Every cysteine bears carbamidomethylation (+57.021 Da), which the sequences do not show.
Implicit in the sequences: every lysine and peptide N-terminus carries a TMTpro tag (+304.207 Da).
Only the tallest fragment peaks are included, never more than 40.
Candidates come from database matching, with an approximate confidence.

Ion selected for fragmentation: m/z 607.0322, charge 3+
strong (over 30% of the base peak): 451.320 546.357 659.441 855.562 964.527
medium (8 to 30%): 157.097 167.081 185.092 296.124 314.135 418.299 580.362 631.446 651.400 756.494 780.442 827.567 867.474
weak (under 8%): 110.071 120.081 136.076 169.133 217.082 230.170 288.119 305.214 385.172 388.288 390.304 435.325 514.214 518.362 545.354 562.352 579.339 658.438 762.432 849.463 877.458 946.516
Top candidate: IQLPVPSEAEK, confident, 99%
Chemical formula: C70[13C]14H141N15[15N]4O24 | Intensity explained: 93% | Backbone bonds with an ion: 10 of 10 | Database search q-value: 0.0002 | Protein match: C-type lectin domain containing 16A (Clec16a, A0A8I5ZW56) | Taxon: Rattus norvegicus | Neutral mass: 1818.075 Da | Residues whose order the peaks leave open: none
Peak annotations: 659.441: b3 | 546.357: b2 | 964.527: y6 | 855.562: b5 | 451.320: y1 | 651.400: y3 | 580.362: y2 | 867.474: y5 | 418.299: b1 | 780.442: y4 | 756.494: b4 | 827.567: a5 | 296.124: PSE-H2O internal | 185.092: PS internal | 631.446: a3 | 157.097: PS-CO internal | 314.135: PSE internal | 167.081: PS-H2O internal | 305.214: tag ion | 390.304: a1 | 385.172: PSEA internal | 946.516: y6-H2O | 849.463: y5-H2O | 562.352: y2-H2O | 762.432: y4-H2O | 217.082: SE internal | 288.119: SEA internal | 514.214: PSEAE internal | 518.362: a2

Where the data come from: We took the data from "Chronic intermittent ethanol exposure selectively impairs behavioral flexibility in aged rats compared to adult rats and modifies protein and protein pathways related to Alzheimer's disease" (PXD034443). The sample under study is from Rattus norvegicus. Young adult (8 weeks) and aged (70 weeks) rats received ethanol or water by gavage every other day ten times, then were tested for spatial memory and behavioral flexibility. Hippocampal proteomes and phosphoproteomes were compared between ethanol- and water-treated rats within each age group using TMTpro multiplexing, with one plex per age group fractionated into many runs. Conditions of this sample: material: hippocampus; time: young adult (8 weeks old at start); tmt mix: ethanol gavage and water gavage rats; fraction: 7. Proteolytic enzyme: trypsin. The measurements were made on Q Exactive HF.